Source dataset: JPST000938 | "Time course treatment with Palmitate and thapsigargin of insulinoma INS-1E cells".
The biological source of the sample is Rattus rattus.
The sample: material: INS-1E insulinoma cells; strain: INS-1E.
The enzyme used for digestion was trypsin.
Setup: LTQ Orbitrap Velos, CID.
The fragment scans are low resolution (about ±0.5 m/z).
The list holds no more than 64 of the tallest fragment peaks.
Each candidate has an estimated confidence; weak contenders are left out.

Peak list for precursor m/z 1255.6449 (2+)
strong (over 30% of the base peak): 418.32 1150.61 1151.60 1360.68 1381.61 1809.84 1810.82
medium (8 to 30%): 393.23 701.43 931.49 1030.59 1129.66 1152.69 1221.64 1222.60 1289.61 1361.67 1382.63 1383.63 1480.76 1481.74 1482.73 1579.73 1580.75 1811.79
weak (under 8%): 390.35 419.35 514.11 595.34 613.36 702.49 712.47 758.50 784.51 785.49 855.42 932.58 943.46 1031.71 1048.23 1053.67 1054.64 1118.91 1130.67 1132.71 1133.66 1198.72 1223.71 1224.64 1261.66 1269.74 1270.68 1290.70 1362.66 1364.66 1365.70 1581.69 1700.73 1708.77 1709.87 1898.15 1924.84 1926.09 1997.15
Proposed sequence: [iTRAQ8plex]-LPADTEVVC[Carbamidomethyl]APPTAYIDFAR [0.99]
Molecular formula: C106[13C]7H176N27[15N]O34S
Error: -3.1 ppm
Backbone bonds with an ion: 11 of 19
Observed mass: 2509.275 Da
Residues whose order the peaks leave open: P2-A3, T5-E6, P12-T13, A14-D17, F18-R20
Assignments:
1150.61 → y10
1151.60 → y10 iso1
418.32 → b1
1809.84 → y16
1810.82 → y16 iso1
1381.61 → y12
1360.68 → b10
1382.63 → y12 iso1
1480.76 → y13
1221.64 → y11
1361.67 → b10 iso1
1481.74 → y13 iso1
701.43 → b4
1222.60 → y11 iso1
1030.59 → b7
1129.66 → b8
1289.61 → b9
1580.75 → y14 iso1
931.49 → b6
1579.73 → y14
393.23 → y3
1130.67 → b8 iso1
1053.67 → y9
1031.71 → b7 iso1
1290.70 → b9 iso1
419.35 → b1 iso1
390.35 → a1
1133.66 → y10-17
1054.64 → y9 iso1
1365.70 → y12-17 iso1
1364.66 → y12-17
932.58 → b6 iso1
1132.71 → y10-18
702.49 → b4 iso1
1924.84 → y17
1261.66 → a9
855.42 → y7